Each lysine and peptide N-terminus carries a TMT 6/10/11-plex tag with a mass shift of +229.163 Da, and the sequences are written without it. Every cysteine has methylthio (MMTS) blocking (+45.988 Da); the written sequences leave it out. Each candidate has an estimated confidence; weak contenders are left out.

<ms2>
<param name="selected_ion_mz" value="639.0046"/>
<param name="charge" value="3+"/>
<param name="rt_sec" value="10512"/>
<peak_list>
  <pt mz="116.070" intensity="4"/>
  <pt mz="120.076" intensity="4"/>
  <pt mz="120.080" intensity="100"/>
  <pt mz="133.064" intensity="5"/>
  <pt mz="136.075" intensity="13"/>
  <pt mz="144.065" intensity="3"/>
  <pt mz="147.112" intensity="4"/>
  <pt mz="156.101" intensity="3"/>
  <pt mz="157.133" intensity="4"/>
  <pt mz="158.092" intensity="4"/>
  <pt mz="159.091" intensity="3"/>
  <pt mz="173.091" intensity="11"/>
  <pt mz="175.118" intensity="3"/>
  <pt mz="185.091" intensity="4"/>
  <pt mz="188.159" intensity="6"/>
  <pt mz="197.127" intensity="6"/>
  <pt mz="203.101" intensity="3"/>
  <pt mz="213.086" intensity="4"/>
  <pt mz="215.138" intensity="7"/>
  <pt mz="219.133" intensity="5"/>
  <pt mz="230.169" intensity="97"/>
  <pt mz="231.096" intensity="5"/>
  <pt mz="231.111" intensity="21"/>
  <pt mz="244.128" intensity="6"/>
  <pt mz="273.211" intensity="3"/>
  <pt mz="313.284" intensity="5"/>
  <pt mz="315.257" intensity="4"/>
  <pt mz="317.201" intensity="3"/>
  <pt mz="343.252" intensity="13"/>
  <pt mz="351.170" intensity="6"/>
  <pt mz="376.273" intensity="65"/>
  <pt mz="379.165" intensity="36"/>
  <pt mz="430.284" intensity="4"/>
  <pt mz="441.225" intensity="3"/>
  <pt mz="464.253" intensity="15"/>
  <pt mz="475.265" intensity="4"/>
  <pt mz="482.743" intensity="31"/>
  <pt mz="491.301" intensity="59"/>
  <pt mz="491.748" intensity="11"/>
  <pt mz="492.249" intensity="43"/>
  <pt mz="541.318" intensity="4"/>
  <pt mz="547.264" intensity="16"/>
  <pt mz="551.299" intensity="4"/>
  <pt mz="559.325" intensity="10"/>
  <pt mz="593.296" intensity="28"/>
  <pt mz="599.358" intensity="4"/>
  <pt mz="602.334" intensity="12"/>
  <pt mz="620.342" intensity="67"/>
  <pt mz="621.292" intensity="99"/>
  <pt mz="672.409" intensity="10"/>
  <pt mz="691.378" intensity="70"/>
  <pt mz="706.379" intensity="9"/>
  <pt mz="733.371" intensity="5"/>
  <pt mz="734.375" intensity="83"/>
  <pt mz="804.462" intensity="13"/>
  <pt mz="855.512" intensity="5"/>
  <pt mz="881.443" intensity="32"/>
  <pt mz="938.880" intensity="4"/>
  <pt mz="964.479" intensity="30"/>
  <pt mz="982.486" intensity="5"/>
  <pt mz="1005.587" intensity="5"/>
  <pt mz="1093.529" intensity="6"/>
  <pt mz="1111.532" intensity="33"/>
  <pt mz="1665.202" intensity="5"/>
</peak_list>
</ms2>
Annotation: 120.080 = imm(F), 203.101 = TE-CO internal, 213.086 = TE-H2O internal, 230.169 = tag ion, 231.096 = TE internal, 351.170 = a1, 376.273 = y1, 379.165 = b1, 464.253 = a2, 491.301 = y2, 492.249 = b2, 593.296 = a3, 602.334 = y3-H2O, 620.342 = y3, 621.292 = b3, 691.378 = y4, 706.379 = a4, 734.375 = b4, 804.462 = y5, 881.443 = b5, 964.479 = b6-H2O, 982.486 = b6, 1093.529 = b7-H2O, 1111.532 = b7
Ranked matches:
1. CLELFTELAEDK (confidence 0.90)
Molecular formula: C79[13C]8H141N15[15N]2O26S2; Theoretical neutral mass: 1913.9884 Da; Precursor mass error: +1.9 ppm; Share of listed intensity explained: 78%; Cleavages seen: 11 of 11; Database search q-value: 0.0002; Neutral mass: 1913.992 Da; Stretches of unproven order: none

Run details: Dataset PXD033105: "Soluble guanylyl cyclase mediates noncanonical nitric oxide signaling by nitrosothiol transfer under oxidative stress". Species in the dataset: Mus musculus and Rattus norvegicus. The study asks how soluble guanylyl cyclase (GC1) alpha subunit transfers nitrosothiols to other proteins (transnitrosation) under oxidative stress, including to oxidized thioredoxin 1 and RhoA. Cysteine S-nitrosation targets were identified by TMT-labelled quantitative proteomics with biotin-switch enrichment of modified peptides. For digestion, trypsin was used. Note that the instrument was Q Exactive HF.